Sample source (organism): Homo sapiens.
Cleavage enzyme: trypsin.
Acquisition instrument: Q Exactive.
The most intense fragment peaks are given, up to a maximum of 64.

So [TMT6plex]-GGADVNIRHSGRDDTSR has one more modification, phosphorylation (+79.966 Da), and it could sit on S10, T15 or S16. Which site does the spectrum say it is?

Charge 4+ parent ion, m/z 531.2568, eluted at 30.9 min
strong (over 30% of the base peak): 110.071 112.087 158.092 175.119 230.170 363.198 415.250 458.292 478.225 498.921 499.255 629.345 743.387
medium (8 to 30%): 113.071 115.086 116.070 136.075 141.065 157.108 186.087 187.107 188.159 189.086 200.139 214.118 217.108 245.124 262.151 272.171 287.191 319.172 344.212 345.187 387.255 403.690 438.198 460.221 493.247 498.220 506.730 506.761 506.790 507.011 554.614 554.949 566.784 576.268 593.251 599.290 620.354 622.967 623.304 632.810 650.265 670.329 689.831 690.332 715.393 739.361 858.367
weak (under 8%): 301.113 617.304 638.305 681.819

A fit to y3 at 363.198, y4 at 478.225 and y5 at 593.251 is obtained with S10 and not with T15. S10 accounts for y3 at 363.198, y4 at 478.225 and y5 at 593.251, which S16 cannot do. Position of the modification: S10. Written out: [TMT6plex]-GGADVNIRHS[Phospho]GRDDTSR.

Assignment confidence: very high, 99%
Fragment assignments: 363.198 y3; 175.119 y1; 110.071 immonium H; 415.250 b3; 230.170 intact tag; 743.387 b6; 478.225 y4; 112.087 immonium R-NH3; 629.345 b5; 158.092 y1-NH3; 344.212 b2; 593.251 y5; 387.255 a3; 506.730 y9-H3PO4++; 214.118 int. VN; 262.151 y2; 245.124 y2-NH3; 403.690 y7++; 287.191 b1; 506.761 prec-H3PO4++++; 506.790 b8++; 438.198 y8-H3PO4++; 157.108 y1-H2O; 715.393 a6; 345.187 y3-H2O; 189.086 int. TS